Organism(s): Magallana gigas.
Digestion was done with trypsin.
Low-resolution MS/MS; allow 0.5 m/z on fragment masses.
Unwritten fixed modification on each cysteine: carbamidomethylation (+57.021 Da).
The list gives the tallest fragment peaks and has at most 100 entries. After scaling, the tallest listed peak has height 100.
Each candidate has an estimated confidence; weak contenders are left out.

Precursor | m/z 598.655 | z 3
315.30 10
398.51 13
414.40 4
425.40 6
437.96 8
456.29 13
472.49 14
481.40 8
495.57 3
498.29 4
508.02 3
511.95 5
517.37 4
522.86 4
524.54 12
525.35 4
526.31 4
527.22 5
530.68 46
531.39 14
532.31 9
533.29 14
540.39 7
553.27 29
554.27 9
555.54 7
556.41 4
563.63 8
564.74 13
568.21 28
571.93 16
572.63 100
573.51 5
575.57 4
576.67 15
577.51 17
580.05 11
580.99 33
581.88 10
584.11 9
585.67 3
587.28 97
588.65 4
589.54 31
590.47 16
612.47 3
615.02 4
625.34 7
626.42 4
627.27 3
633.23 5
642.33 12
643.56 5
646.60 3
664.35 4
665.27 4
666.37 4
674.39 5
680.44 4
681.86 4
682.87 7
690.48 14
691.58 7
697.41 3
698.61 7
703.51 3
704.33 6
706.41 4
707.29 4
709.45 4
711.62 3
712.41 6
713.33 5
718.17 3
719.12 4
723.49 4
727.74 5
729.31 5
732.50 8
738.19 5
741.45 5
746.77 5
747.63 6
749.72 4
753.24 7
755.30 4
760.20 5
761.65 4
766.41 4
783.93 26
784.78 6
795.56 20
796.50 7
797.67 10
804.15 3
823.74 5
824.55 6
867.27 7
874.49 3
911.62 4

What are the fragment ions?
456.29,y4
553.27,y5
666.37,y6
533.29,y10++
576.67,y11++
690.48,y13++
795.56,y15++
530.68,y15+++
642.33,b6
729.31,b7
564.74,b11++
554.27,y5 isotope

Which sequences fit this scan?
FGPINISPSQSLPAHTK
Match probability: 99%
Next best: none found

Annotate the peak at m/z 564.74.
m/z 564.74: b11++, the first 11 residues (FGPINISPSQS), charge 2+.

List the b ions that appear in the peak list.
b6, b7 and b11.

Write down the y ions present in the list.
y4, y5, y6, y10, y11, y13 and y15.